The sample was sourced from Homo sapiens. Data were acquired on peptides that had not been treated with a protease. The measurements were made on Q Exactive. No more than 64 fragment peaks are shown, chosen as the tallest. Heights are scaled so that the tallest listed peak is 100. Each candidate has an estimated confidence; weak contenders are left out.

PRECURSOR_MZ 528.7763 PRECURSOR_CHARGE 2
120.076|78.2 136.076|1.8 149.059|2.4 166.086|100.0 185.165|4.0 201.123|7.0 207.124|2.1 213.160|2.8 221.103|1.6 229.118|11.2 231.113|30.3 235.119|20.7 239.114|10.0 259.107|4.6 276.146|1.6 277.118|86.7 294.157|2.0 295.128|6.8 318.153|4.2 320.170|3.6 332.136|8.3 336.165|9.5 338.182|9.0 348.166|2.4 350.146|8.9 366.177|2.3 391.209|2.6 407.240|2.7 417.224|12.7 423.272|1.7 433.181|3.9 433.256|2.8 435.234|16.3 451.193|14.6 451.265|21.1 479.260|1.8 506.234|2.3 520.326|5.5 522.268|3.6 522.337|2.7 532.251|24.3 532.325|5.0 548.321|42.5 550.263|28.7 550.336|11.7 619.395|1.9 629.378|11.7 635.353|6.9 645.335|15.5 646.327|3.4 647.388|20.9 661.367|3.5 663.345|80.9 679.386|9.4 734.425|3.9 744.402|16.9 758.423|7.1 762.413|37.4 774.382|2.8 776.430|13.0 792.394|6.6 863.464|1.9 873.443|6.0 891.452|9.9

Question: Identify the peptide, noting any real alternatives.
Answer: DPHTVLVEF - high

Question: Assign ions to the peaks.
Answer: 166.086 (y1) | 277.118 (y2-H2O) | 663.345 (b6) | 548.321 (int(PHTVL)) | 762.413 (b7) | 550.263 (b5) | 532.251 (b5-H2O) | 451.265 (int(HTVL)) | 647.388 (int(PHTVLV)) | 235.119 (int(PH)) | 744.402 (b7-H2O) | 435.234 (int(PHTV)) | 645.335 (b6-H2O) | 451.193 (b4) | 229.118 (int(VE)) | 239.114 (int(HT)) | 891.452 (b8) | 336.165 (int(PHT)) | 338.182 (int(HTV)) | 350.146 (b3) | 332.136 (b3-H2O) | 201.123 (int(TV)) | 635.353 (a6) | 295.128 (y2) | 873.443 (b8-H2O) | 318.153 (int(PHT-H2O)) | 185.165 (int(VL-CO)) | 433.181 (b4-H2O) | 522.268 (a5) | 320.170 (int(HTV-H2O)) | 213.160 (int(VL)) | 207.124 (int(PH-CO)) | 863.464 (a8) | 221.103 (int(HT-H2O))

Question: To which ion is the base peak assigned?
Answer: Ion: y1. m/z: 166.086. Corresponds to the last residue (F), charge 1+.

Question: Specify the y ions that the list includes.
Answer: y1 and y2.

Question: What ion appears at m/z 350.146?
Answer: It is b3 at m/z 350.146: the first 3 residues (DPH), charge 1+.

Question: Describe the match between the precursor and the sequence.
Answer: We calculate m/z 528.7717, so the error is +8.8 ppm.